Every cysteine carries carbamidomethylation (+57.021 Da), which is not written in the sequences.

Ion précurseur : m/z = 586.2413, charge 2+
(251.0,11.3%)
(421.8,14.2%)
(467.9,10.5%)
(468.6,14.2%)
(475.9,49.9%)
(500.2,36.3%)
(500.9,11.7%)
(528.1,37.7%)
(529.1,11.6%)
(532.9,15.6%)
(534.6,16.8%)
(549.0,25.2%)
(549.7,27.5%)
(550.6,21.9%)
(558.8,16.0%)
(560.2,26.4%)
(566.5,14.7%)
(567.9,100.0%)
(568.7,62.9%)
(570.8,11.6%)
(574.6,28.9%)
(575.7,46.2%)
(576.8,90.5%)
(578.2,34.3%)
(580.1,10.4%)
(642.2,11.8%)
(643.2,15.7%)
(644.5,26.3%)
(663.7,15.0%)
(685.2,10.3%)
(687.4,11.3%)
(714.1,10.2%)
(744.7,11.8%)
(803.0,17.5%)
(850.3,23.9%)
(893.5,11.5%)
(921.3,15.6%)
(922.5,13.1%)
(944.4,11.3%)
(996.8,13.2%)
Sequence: YSADGESDEAK
Confidence: probable
Theoretical neutral mass: 1170.4677 Da | Species: Ceratopteris richardii | Neutral mass: 1170.468 Da
Fragment annotation: 251.0 -> b2, 549.0 -> y5, 576.8 -> p-H2O²⁺, 578.2 -> p-NH3²⁺, 850.3 -> y8, 921.3 -> y9

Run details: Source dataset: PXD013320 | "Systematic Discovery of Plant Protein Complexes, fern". The sample was sourced from Ceratopteris richardii. Sample details: run type: fraction series; material: frond extract; extract: native extract, size exclusion chromatography. The digesting enzyme was trypsin. MS instrument: Orbitrap Fusion. Fragments were measured at unit resolution, so match them within 0.5 m/z.